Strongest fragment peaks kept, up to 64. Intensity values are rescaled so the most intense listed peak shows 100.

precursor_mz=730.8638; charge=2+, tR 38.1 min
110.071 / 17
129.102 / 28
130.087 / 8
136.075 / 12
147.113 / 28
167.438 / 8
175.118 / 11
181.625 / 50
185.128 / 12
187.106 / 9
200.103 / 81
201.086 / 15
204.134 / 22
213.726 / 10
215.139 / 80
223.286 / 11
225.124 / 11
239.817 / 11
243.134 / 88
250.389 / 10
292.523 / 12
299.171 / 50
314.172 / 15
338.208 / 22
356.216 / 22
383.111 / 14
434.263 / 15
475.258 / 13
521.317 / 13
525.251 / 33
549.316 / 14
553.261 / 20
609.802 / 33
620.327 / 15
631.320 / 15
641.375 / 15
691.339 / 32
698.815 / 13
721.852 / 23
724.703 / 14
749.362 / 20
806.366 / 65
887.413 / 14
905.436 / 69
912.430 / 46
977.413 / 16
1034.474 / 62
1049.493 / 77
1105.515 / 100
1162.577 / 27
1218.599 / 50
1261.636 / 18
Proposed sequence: EIIAEVDTDRDGK (prob. 0.99)
Chemical formula: C60H101N17O25; Precursor error: -1.6 ppm; Share of listed intensity explained: 56%; Bond coverage: 9 of 12; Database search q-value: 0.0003; Protein's organism: Arabidopsis thaliana; Neutral mass: 1459.713 Da; Order not shown by the fragments: E1-I2, T8-D9, R10-D11
Assigned peaks:
ion	m/z
y1-H2O+	129.102
y1-NH3+	130.087
y1+	147.113
int. IA	185.128
y2-NH3+	187.106
int. AE	201.086
y2+	204.134
a2+	215.139
b2-H2O+	225.124
b2+	243.134
int. IAE	314.172
b3-H2O+	338.208
b3+	356.216
y4+	475.258
y10++	553.261
y11++	609.802
y6+	691.339
precursor-H2O++	721.852
y7+	806.366
y8-H2O+	887.413
y8+	905.436
y9+	1034.474
y10+	1105.515
y11+	1218.599

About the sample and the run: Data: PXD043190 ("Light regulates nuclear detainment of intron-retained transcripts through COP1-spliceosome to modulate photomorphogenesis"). The sample analysed here came from Arabidopsis thaliana. Recorded for this sample: genotype: DCS2 overexpression (YFP tag); treatment: immunoprecipitation bait DCS2 (YFP tag). The digestion used trypsin. Instrument: Orbitrap Fusion, HCD.